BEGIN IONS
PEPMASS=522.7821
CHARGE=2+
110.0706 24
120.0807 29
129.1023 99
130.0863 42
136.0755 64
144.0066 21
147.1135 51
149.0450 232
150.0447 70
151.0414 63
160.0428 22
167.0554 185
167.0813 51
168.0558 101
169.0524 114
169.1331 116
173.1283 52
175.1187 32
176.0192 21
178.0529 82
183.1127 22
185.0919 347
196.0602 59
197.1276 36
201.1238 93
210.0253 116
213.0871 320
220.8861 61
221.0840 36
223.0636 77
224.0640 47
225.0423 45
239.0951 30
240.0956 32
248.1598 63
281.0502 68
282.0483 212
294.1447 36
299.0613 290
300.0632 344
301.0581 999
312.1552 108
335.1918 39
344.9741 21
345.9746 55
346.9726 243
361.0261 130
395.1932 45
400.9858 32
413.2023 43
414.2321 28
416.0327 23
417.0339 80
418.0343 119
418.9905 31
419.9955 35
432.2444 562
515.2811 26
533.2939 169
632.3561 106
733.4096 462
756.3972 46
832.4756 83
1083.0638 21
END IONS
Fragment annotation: 147.11 y1 +K, 248.16 y2 +T, 335.19 y3 +S, 432.24 y4 +P, 533.29 y5 +T, 632.36 y6 +V, 733.41 y7 +T, 832.48 y8 +V, 213.09 b2 +DP, 312.16 b3 +V, 413.20 b4 +T, 129.10 y1-H2O, 130.09 y1-NH3, 414.23 y4-H2O, 515.28 y5-H2O, 294.14 b3-H2O, 395.19 b4-H2O, 185.09 a2
Best hit: DPVTVTPSTK
Probability correct: 99%
Competing matches: none close
Chemical formula: C45H77N11O17
Theoretical neutral mass: 1043.5499 Da
Precursor error: -0.2 ppm
Cleavages seen: 8 of 9
Observed mass: 1043.550 Da

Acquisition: Digestion of the proteins employed trypsin. Data were collected on Orbitrap Fusion. Processing: isotope clusters collapsed and converted to charge 1; other peaks left as measured.